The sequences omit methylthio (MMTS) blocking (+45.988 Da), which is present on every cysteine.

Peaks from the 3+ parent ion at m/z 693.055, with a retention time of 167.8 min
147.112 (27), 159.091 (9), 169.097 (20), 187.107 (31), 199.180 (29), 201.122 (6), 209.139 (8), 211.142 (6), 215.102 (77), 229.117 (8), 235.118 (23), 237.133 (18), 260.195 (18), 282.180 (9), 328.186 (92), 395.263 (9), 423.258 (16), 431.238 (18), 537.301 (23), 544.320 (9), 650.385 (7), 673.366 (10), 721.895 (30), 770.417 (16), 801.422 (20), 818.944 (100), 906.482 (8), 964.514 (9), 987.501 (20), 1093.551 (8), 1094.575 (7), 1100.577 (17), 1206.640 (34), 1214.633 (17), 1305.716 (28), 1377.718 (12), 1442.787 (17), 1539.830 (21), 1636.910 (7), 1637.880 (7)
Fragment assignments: 147.11 = y1, 260.20 = y2, 423.26 = y3, 537.30 = y4, 650.39 = y5, 964.51 = y7, 1093.55 = y8, 1206.64 = y9, 1305.72 = y10, 1442.79 = y11, 721.90 = y11^2, 1539.83 = y12, 770.42 = y12^2, 818.94 = y13^2, 215.10 = b2, 328.19 = b3, 1637.88 = b14-17, 187.11 = a2, 201.12 = internal DL-28, 209.14 = internal HV-28, 211.14 = internal IP, 229.12 = internal DL, 235.12 = internal PH, 237.13 = internal HV, 431.24 = internal PPHV, 544.32 = internal PPHVL, 673.37 = internal PPHVLE, 159.09 = immonium W
Possible identities:
  VDLIPPHVLEQWLNYLK | 99%
Elemental formula: C100H153N23O25
Calculated mass: 2076.1408 Da
Bond coverage: 14 of 16
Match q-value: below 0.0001
Protein match: Nuclear GTP-binding protein NUG1 (NUG1, P40010)
Residues: 215-231
Species: Saccharomyces cerevisiae
Neutral mass: 2076.143 Da

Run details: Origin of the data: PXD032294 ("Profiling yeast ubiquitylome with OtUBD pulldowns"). Origin (species): Saccharomyces cerevisiae. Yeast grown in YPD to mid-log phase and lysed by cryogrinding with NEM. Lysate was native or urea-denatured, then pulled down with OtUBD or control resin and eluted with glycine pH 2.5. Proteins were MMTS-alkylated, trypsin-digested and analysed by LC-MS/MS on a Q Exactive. Sample details: material: whole cell lysate, affinity pulldown eluate; medium: YPD; time: mid-exponential phase. enzyme=trypsin. What were the spectra measured on? Q Exactive.